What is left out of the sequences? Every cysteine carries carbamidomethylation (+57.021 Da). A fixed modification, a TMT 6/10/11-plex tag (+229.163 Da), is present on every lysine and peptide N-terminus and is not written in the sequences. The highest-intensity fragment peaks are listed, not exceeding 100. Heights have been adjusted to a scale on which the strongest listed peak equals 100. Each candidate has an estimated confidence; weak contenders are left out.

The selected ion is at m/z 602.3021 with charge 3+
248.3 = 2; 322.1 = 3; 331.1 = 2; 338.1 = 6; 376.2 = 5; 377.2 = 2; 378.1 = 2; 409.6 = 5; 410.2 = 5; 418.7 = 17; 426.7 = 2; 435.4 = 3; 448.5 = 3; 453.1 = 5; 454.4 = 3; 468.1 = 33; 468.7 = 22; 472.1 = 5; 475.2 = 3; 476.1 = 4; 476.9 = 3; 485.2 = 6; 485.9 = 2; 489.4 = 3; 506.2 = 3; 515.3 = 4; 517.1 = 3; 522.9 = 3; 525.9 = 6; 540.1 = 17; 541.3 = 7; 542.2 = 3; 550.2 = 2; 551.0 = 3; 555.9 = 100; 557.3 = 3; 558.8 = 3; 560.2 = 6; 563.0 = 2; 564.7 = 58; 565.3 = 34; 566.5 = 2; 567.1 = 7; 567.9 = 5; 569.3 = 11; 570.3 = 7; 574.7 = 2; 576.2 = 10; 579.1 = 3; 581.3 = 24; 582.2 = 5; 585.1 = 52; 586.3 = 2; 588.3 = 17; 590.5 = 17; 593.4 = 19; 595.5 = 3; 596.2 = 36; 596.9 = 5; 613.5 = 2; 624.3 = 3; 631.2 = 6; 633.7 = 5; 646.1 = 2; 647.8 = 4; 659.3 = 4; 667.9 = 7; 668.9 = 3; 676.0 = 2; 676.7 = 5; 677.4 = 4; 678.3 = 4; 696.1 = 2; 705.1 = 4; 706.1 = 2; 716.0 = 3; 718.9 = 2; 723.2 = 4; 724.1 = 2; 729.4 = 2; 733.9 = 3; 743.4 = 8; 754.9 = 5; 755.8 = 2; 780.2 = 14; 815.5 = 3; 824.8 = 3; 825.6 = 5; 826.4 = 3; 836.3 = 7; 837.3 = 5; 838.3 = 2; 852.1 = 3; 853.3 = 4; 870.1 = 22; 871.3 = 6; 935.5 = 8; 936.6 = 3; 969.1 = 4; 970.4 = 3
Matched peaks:
y2 338.1
y3 453.1
y4 540.1
y7 870.1
y10²⁺ 585.1
b3 579.1
b5 723.2
b6 836.3
b6²⁺ 418.7
b7 935.5
b7²⁺ 468.1
b9²⁺ 569.3
y10-H2O²⁺ 576.2
precursor-H2O³⁺ 596.2
y4 13C 541.3
b5 13C 724.1
y7 13C 871.3
b7 13C 936.6
Call: YSVGSLVDSQSDYR (0.99)
Monoisotopic mass: 1803.8842 Da | Precursor error: +0.2 ppm | Protein: Liprin-alpha-2 (Ppfia2, Q8BSS9) | Protein positions: 557-570

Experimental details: The analysed material came from Mus musculus. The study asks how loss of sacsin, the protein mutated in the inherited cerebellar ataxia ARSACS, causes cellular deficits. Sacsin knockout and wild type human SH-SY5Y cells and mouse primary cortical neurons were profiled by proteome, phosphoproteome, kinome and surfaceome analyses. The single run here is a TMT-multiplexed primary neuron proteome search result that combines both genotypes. Digestion was done with trypsin. The technique used to fragment the peptides was CID. Fragment m/z values are accurate only to about 0.5.